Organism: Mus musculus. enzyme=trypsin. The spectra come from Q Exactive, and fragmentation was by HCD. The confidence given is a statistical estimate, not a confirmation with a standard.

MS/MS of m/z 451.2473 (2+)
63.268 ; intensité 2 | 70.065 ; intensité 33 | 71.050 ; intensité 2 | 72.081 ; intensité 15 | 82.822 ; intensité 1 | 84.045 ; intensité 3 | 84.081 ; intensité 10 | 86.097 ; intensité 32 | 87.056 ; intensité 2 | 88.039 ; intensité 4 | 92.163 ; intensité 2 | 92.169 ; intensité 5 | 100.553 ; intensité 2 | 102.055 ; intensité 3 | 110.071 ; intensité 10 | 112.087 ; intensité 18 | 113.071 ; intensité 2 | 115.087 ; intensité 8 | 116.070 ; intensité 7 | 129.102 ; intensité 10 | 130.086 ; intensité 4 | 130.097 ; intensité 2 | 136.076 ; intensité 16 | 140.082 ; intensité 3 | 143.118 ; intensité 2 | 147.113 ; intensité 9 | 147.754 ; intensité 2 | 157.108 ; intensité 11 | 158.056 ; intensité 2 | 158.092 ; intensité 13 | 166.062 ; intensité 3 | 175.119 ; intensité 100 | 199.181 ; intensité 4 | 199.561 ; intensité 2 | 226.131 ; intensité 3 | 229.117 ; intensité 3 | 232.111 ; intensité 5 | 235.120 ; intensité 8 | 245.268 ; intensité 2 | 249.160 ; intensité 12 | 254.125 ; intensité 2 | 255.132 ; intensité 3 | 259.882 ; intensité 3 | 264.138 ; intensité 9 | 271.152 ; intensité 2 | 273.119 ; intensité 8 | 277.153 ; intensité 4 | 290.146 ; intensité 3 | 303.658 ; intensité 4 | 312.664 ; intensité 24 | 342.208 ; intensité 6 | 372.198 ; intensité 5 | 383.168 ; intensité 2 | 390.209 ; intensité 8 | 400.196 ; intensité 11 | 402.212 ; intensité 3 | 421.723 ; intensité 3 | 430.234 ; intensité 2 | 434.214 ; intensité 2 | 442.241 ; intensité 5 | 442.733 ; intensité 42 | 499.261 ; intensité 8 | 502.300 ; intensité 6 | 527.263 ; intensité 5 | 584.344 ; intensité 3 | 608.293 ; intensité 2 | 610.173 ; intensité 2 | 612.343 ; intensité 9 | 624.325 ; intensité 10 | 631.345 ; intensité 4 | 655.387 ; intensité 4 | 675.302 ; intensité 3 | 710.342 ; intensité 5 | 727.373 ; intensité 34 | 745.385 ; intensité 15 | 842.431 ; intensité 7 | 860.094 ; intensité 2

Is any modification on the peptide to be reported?
No, there is none to report.

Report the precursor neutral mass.
Using (m/z − 1.00728) × 2, the mass is 900.480 Da.

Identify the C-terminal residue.
It is arginine (R).

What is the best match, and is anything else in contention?
RNEVLDR (confidence 99%)

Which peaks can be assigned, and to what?
72.081 [V immonium], 84.045 [E-H2O immonium], 86.097 [L/I immonium], 87.056 [N immonium], 88.039 [D immonium], 102.055 [E immonium], 112.087 [R-NH3 immonium], 157.108 [y1-H2O], 158.092 [y1-NH3], 175.119 [y1], 229.117 [int EV], 254.125 [b2-NH3], 271.152 [b2], 273.119 [y2-NH3], 290.146 [y2], 372.198 [a3], 383.168 [b3-NH3], 400.196 [b3], 442.241 [prec-H2O++], 442.733 [prec-NH3++], 499.261 [b4], 502.300 [y4], 612.343 [b5], 631.345 [y5], 710.342 [b6-NH3], 727.373 [b6], 745.385 [y6]